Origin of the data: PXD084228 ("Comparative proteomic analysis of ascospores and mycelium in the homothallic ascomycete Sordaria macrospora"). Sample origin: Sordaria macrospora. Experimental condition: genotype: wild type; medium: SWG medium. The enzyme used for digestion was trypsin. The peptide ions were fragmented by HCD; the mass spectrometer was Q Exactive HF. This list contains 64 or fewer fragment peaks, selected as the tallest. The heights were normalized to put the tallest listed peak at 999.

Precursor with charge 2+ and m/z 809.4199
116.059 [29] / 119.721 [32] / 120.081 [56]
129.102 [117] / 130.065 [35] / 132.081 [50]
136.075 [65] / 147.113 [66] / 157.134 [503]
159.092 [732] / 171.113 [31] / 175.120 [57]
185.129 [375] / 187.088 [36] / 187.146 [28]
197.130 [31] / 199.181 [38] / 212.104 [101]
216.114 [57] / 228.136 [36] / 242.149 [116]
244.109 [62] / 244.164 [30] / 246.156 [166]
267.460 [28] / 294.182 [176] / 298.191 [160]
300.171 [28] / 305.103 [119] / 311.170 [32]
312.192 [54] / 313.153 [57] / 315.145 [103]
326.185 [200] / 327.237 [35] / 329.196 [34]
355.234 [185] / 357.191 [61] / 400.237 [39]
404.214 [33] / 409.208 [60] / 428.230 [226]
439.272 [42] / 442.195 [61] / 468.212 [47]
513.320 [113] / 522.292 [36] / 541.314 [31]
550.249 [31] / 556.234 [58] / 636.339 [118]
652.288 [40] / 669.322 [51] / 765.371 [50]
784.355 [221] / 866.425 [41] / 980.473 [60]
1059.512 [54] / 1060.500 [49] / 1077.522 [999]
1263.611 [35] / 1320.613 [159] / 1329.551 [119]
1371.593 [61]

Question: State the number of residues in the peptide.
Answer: 14 amino acid residues.

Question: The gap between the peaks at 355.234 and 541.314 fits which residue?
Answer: Here the gap is 186.080, a match for tryptophan (W) with its residue mass of 186.079.

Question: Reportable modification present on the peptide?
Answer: No reportable modification.

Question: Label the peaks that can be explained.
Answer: y9 = 1077.52; W immonium = 159.09; a2 = 157.13; b2 = 185.13; b4 = 355.23; y2 = 294.18; y11 = 1320.61; y5 = 636.34; y1-H2O = 129.10; a5 = 513.32; int(PN) = 212.10; y1 = 147.11; int(GW) = 244.11; int(LGW) = 357.19; int(PNTE) = 442.20; y3 = 409.21; y8 = 980.47; int(PNTEN) = 556.23; int(GW-CO) = 216.11; int(PNT) = 313.15; F immonium = 120.08; y9-H2O = 1059.51; int(PNTENL) = 669.32; y6 = 765.37; y9-NH3 = 1060.50; y7 = 866.43; int(NL) = 228.14; y4 = 522.29; a4 = 327.24; y10 = 1263.61; b5 = 541.31; int(LG) = 171.11

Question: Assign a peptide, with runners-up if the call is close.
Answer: AILGWPNTENLDFK 99%